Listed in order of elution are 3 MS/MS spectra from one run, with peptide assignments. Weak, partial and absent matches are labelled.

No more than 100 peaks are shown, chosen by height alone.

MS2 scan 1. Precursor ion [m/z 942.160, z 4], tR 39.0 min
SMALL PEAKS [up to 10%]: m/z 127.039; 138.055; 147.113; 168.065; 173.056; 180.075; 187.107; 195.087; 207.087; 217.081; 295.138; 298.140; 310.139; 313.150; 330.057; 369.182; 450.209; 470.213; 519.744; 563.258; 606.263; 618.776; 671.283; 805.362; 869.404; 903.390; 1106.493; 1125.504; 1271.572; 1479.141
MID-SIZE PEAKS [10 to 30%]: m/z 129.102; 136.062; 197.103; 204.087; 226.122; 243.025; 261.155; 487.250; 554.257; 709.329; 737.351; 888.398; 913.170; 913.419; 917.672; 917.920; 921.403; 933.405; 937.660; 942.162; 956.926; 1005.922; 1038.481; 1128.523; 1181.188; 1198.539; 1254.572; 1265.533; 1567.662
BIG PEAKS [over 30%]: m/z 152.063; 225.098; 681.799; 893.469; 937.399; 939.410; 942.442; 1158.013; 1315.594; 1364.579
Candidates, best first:
* HSPQSSLSDVSEVSSVEHTQESSVQGSC(cam)RS(ph)PENK: moderate, 70%
* HSPQSSLSDVSEVSSVEHTQESSVQGS(ph)C(cam)RSPENK: very low, 15%
Fragment ions, assuming the first: 147.113 -> y1, 261.155 -> y2, 487.250 -> y4, 671.283 -> y11 2+, 937.399 -> y16 2+, 1005.922 -> y17 2+, 1364.579 -> y24 2+, 1181.188 -> y32 3+, 225.098 -> b2, 450.209 -> b4, 737.351 -> b7, 369.182 -> b7 2+, 939.410 -> b9, 470.213 -> b9 2+, 1038.481 -> b10, 519.744 -> b10 2+, 1125.504 -> b11, 563.258 -> b11 2+, 1254.572 -> b12, 129.102 -> y1-H2O, 709.329 -> y13-H3PO4 2+, 888.398 -> y16-H3PO4 2+, 956.926 -> y17-H3PO4 2+, 1158.013 -> y21-H3PO4 2+, 1315.594 -> y24-H3PO4 2+, 207.087 -> b2-H2O, 606.263 -> b6-H2O, 921.403 -> b9-H2O, 554.257 -> b11-H2O 2+, 618.776 -> b12-H2O 2+, 805.362 -> b16-NH3 2+, 869.404 -> b17-H2O 2+, 197.103 -> a2, 917.672 -> precursor-H3PO4 4+, 937.660 -> precursor-H2O 4+, 942.162 -> precursor 4+, 187.107 -> int VS, 217.081 -> int SE, 295.138 -> int SPQ-H2O, 313.150 -> int SPQ, 917.920 -> precursor-H3PO4 4+ iso1

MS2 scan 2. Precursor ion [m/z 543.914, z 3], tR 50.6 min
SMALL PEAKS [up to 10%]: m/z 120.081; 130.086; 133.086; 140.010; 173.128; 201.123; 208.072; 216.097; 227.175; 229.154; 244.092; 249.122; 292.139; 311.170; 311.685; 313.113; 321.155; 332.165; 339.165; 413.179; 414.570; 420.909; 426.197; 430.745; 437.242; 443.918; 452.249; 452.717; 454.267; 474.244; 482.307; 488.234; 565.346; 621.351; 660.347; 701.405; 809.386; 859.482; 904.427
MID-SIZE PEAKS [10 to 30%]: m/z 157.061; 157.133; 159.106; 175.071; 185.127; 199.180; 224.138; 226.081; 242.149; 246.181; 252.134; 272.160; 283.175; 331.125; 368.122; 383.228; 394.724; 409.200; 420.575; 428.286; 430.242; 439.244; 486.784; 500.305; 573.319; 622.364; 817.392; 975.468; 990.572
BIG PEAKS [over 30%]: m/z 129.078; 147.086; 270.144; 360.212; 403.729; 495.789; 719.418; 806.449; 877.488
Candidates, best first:
* SSS(ph)SLLASPGHIS(ph)VK: low, 45%
* SSSS(ph)LLASPGHIS(ph)VK: very low, 25%
* S(ph)SSSLLASPGHIS(ph)VK: very low, 15%
* SS(ph)SSLLASPGHIS(ph)VK: very low, 10%
Fragment ions, assuming the first: 246.181 -> y2, 413.179 -> y3, 332.165 -> y5 2+, 817.392 -> y7, 409.200 -> y7 2+, 904.427 -> y8, 452.717 -> y8 2+, 975.468 -> y9, 488.234 -> y9 2+, 175.071 -> b2, 130.086 -> y1-NH3, 229.154 -> y2-NH3, 428.286 -> y4-H3PO4, 565.346 -> y5-H3PO4, 283.175 -> y5-H3PO4 2+, 622.364 -> y6-H3PO4, 311.685 -> y6-H3PO4 2+, 719.418 -> y7-H3PO4, 360.212 -> y7-H3PO4 2+, 806.449 -> y8-H3PO4, 403.729 -> y8-H3PO4 2+, 877.488 -> y9-H3PO4, 439.244 -> y9-H3PO4 2+, 990.572 -> y10-H3PO4, 495.789 -> y10-H3PO4 2+, 157.061 -> b2-H2O, 244.092 -> b3-H3PO4, 331.125 -> b4-H3PO4, 157.133 -> int LA-CO, 173.128 -> int SL-CO, 185.127 -> int LA, 199.180 -> int LL-CO, 201.123 -> int SL, 227.175 -> int LL, 272.160 -> int LAS, 292.139 -> int PGH, 368.122 -> int S(ph)SL

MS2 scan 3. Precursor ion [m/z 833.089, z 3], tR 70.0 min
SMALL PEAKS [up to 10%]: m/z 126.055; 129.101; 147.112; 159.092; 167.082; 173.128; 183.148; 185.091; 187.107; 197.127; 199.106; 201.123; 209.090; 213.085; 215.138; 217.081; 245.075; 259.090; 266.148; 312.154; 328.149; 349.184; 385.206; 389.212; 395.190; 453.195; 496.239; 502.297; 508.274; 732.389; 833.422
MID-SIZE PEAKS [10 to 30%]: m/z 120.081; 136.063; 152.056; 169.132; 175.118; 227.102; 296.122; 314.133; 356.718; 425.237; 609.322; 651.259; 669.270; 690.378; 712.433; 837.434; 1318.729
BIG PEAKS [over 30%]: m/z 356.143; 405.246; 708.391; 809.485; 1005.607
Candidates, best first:
* T(ph)TSLELVPEEPSEPVPPLIVDR: very low, 35%
* TT(ph)SLELVPEEPSEPVPPLIVDR: very low, 35%
* TTS(ph)LELVPEEPSEPVPPLIVDR: very low, 20%
Fragment ions, assuming the first: 175.118 -> y1, 389.212 -> y3, 502.297 -> y4, 712.433 -> y6, 356.718 -> y6 2+, 809.485 -> y7, 405.246 -> y7 2+, 1005.607 -> y9, 1318.729 -> y12, 837.434 -> y15 2+, 185.091 -> b2-H3PO4, 385.206 -> b4-H3PO4, 169.132 -> int VP-CO, 173.128 -> int SL-CO, 197.127 -> int VP, 199.106 -> int PE-CO, 201.123 -> int SL, 209.090 -> int PE-H2O, 217.081 -> int SE, 227.102 -> int PE, 259.090 -> int EE, 296.122 -> int EPS-H2O, 314.133 -> int EPS, 356.143 -> int PEE, 453.195 -> int PEEP, 669.270 -> int PEEPSE

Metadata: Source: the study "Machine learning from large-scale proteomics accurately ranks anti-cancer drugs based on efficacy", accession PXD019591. The sample originates from Homo sapiens. Conditions of this sample: material: cancer cell line. The protein sample was treated with trypsin for digestion. Spectra were acquired on Q Exactive Plus.